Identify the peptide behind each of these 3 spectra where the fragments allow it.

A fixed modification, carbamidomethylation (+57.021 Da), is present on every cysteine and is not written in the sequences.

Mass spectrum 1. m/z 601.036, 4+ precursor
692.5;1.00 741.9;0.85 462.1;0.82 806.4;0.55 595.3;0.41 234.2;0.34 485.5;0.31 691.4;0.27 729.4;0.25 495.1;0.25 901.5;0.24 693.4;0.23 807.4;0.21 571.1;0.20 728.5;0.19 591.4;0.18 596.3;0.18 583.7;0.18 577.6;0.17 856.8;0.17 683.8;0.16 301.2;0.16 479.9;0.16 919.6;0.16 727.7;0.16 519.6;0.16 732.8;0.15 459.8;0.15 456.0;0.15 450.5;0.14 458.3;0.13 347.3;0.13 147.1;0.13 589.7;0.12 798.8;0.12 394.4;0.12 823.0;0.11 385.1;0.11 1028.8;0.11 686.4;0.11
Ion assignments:
147.1 → y_1
234.2 → y_2
347.3 → y_3
458.3 → b_8++ or y_4-H2O
462.1 → b_12+++
495.1 → b_13+++
591.4 → b_10++
691.4 → y_6
692.5 → b_12++
741.9 → b_13++
798.8 → b_14++
806.4 → y_7
807.4 → y_7 isotope
901.5 → y_8-H2O
919.6 → y_8
Candidates: {"RKANDESNEHSDVIDSQELSK": "90%"}
Mods: none
Bond coverage: 8 of 20

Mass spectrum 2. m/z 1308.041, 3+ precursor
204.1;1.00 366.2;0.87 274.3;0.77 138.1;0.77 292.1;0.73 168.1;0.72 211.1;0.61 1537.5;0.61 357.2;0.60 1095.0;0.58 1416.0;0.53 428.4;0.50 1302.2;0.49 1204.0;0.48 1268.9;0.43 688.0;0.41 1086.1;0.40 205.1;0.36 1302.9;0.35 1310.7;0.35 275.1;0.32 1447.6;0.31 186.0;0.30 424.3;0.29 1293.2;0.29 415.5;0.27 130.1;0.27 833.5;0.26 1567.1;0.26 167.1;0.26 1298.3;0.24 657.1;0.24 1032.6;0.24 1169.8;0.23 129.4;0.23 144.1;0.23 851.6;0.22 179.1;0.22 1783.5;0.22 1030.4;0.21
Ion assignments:
130.1 → y_1-NH3
179.1 → y_3++
357.2 → y_3
415.5 → b_4
428.4 → y_4
833.5 → b_8-H2O
851.6 → b_8
1030.4 → y_10
1095.0 → b_21++
1204.0 → y_35+++
1268.9 → b_24++
1302.2 → precursor-H2O+++
1416.0 → y_28++
1783.5 → b_35++
Candidates: {"LSITGTYDLKSVLGQLGITKVFSNGADLSGVTEEAPLK": "60%", "something else": "40%"}

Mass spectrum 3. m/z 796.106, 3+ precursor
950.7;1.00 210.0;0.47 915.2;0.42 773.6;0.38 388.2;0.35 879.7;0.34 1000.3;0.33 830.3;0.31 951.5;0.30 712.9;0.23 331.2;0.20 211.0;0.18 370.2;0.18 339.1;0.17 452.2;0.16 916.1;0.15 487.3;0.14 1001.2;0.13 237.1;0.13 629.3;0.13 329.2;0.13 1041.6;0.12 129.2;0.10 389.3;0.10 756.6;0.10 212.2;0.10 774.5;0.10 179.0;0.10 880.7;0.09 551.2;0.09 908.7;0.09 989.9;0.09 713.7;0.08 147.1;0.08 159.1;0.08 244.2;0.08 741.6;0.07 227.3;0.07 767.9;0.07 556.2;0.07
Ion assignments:
244.2 → b_4++
370.2 → b_3-H2O
388.2 → b_3
389.3 → b_3 isotope
487.3 → b_4
629.3 → b_6
712.9 → y_22+++
773.6 → y_16++
830.3 → y_17++
879.7 → y_18++
915.2 → y_19++
950.7 → y_20++
951.5 → b_20++
1000.3 → y_21++
Candidates: {"YSHVAAVLGGSVLLVAGGYSGRPR": "90%"}
Mods: none
Bond coverage: 8 of 23

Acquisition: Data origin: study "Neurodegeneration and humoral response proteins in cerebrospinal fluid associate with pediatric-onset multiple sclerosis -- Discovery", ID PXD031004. The sample derives from Homo sapiens. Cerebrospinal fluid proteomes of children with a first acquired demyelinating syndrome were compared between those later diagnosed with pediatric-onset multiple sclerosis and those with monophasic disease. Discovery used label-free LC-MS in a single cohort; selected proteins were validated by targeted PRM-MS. Proteins were digested with trypsin. Analysis was carried out on Orbitrap Fusion. MS2 resolution: low (0.5 m/z tolerance).